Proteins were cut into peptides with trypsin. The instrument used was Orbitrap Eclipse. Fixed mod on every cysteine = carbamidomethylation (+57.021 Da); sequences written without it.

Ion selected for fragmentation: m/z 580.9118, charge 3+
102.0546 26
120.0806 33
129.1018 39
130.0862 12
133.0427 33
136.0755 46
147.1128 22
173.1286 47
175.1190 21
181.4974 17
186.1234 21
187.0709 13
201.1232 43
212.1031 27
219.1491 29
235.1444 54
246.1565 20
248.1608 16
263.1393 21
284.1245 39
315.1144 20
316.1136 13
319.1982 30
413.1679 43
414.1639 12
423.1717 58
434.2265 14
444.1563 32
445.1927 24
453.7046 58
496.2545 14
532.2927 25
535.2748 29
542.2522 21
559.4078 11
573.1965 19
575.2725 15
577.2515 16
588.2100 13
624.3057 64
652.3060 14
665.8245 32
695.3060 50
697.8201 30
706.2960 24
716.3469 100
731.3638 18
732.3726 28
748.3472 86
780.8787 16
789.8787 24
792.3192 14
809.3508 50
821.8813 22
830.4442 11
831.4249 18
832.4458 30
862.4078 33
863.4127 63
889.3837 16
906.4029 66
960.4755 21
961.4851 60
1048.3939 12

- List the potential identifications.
  YVCPGEEPNCTDATK - high, 99%

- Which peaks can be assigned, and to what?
  E immonium (102.0546); y1-H2O (129.1018); y1-NH3 (130.0862); C(cam) immonium (133.0427); Y immonium (136.0755); y1 (147.1128); a2 (235.1444); y2 (248.1608); b2 (263.1393); int. PGE (284.1245); int. CPG (315.1144); int. GEE (316.1136); y3 (319.1982); int. PGEE (413.1679); b3 (423.1717); y4 (434.2265); int. CPGE (444.1563); y8-NH3(2+) (445.1927); y8(2+) (453.7046); y5 (535.2748); b5 (577.2515); int. PNCTD (588.2100); y6 (695.3060); b6 (706.2960); y7-NH3 (792.3192); y7 (809.3508); y8-NH3 (889.3837); y8 (906.4029)

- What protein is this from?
  SAG-related sequence SRS25 (SRS25, S8FBZ9), residues 70 to 84.

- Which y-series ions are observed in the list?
  y1, y2, y3, y4, y5, y6, y7 and y8.

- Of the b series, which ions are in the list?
  b2, b3, b5 and b6.